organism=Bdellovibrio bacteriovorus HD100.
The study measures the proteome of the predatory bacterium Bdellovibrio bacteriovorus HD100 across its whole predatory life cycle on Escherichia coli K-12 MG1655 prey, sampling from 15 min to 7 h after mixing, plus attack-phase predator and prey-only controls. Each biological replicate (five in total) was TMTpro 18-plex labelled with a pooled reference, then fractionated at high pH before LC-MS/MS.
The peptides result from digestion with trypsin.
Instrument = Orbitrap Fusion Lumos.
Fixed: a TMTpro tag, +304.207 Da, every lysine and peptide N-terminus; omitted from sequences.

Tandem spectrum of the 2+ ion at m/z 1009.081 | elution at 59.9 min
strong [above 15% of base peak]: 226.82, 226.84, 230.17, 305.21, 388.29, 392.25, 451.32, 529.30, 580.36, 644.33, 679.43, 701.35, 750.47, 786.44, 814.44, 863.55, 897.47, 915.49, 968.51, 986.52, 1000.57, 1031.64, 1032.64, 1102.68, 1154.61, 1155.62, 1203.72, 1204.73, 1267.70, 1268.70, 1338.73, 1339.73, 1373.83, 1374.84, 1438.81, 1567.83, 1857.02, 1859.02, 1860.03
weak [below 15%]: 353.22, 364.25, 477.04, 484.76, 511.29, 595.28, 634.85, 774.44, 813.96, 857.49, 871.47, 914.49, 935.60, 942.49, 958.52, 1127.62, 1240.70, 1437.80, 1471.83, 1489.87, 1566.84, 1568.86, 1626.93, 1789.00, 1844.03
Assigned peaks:
mz,ion
451.32,y1
580.36,y2
679.43,y3
750.47,y4
863.55,y5
1031.64,y7
1102.68,y8
1203.72,y9
1373.83,y11
392.25,b1
529.30,b2
644.33,b3
701.35,b4
814.44,b5
915.49,b6
986.52,b7
1154.61,b9
1267.70,b10
1338.73,b11
1437.80,b12
1566.84,b13
1471.83,y12-NH3
511.29,b2-H2O
897.47,b6-H2O
968.51,b7-H2O
484.76,b7-H2O++
364.25,a1
786.44,a5
958.52,a7
1000.57,parent-NH3++
353.22,internal-APAI
305.21,tag ion
1032.64,y7 isotope
1155.62,b9 isotope
1204.73,y9 isotope
First choice: SHDGLTAPAIAVEK
Est. probability: 0.99
Mods: only the fixed ones
Formula: C77[13C]14H151N19[15N]4O27
Intensity explained: 69%
Backbone bonds with an ion: 12 of 13
From protein: Large ribosomal subunit protein bL32 (rpmF, Q6MLJ4)
Position in protein: 18-31
Measured neutral mass: 2016.147 Da
Stretches of unproven order: P8-A9